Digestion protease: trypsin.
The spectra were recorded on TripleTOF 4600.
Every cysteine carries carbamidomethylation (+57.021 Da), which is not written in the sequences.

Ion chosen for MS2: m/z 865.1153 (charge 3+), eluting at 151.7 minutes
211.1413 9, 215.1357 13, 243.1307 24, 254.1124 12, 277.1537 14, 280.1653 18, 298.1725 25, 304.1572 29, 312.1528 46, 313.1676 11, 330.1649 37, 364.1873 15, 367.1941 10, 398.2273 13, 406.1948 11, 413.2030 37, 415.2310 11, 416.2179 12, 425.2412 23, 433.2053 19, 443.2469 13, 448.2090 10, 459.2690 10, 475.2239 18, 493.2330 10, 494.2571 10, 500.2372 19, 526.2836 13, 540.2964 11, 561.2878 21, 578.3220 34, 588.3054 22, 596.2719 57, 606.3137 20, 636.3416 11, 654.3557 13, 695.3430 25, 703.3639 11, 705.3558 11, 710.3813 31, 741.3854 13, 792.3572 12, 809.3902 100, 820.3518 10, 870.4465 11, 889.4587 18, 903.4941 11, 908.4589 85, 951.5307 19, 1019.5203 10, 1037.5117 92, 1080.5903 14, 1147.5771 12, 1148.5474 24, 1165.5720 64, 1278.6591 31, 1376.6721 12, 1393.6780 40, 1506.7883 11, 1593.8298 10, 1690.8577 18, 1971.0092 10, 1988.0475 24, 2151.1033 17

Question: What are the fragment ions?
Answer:
304.1572: y2 +ER
433.2053: y3 +E
596.2719: y4 +Y
695.3430: y5 +V
809.3902: y6 +N
908.4589: y7 +V
1037.5117: y8 +E
1165.5720: y9 +Q
1278.6591: y10 +L
1393.6780: y11 +D
1690.8577: y14 +PSI
1988.0475: y17 +PIS
2151.1033: y18 +Y
243.1307: b2 +LE
330.1649: b3 +S
443.2469: b4 +L
606.3137: b5 +Y
703.3639: b6 +P
903.4941: b8 +IS
792.3572: y6-NH3
1148.5474: y9-NH3
1971.0092: y17-NH3
312.1528: b3-H2O
425.2412: b4-H2O
588.3054: b5-H2O
215.1357: a2
578.3220: a5
364.1873: int SLY
413.2030: int PSID
493.2330: int ESLY

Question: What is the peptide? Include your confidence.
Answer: {"LESLYPISPSIDLQEVNVYEER": "99%"}